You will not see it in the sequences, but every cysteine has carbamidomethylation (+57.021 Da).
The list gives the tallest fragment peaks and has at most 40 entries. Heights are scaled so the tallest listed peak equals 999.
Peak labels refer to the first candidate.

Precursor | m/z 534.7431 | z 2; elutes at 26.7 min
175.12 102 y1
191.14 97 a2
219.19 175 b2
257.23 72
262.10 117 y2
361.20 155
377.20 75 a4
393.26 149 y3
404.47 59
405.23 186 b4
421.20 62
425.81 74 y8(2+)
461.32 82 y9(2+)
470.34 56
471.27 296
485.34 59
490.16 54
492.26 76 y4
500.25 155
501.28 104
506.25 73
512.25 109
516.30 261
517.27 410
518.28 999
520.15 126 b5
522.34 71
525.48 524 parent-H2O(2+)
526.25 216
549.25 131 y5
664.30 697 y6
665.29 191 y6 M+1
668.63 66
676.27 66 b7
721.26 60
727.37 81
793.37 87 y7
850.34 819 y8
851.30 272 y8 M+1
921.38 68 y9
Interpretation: FAGEN[+0.9840]GVMSR
Conf.: 99%
Chemical formula: C44H69N13O16S
Mass error: +1.0 ppm
Bonds covered: 9 of 9
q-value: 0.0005
Precursor neutral mass: 1067.472 Da

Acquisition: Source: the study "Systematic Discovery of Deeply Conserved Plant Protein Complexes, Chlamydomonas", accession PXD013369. The sample was prepared from Chlamydomonas reinhardtii. Conditions of this sample: run type: fraction series; material: whole cells; fraction: 50. Enzyme used for proteolysis: trypsin. Peptide fragmentation: CID. Fragment tolerance: 0.5 m/z.